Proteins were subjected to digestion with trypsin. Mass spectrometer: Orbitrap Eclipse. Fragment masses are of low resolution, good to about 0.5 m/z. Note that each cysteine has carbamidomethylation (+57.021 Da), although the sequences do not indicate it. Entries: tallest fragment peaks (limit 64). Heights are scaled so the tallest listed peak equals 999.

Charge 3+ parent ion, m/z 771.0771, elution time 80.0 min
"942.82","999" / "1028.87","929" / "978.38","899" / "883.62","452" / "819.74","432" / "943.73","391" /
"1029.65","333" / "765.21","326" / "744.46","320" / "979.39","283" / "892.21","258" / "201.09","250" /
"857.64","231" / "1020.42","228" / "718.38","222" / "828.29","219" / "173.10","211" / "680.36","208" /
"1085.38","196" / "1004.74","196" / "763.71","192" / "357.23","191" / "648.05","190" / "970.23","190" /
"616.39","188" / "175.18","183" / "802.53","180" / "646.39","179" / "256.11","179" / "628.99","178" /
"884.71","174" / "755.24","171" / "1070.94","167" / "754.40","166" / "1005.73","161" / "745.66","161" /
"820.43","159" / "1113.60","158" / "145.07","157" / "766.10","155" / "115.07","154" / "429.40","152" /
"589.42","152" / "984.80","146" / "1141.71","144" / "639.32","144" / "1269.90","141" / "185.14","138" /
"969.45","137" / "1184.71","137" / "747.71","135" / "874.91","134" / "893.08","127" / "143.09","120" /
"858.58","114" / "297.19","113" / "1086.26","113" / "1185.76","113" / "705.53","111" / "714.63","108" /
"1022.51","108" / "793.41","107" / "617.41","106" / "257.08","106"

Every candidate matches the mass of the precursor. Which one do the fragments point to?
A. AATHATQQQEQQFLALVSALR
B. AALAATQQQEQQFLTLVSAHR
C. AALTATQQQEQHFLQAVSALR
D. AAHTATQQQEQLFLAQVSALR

(C)
b and y ions matched to peaks: 5 for A, 8 for B, 20 for C and 10 for D.

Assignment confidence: confident, 99%
Fragment assignments: 115.07: a2; 143.09: b2; 175.18: y1; 256.11: b3; 357.23: b4; 616.39: y6; 628.99: y16³⁺; 639.32: b7-H2O; 744.46: y7; 747.71: y20³⁺; 765.21: p-H2O³⁺; 828.29: y14²⁺; 857.64: y8; 858.58: y8 13C; 892.21: y15²⁺; 942.82: y16²⁺; 978.38: y17²⁺; 1004.74: y9; 1028.87: y18²⁺; 1085.38: y19²⁺; 1141.71: y10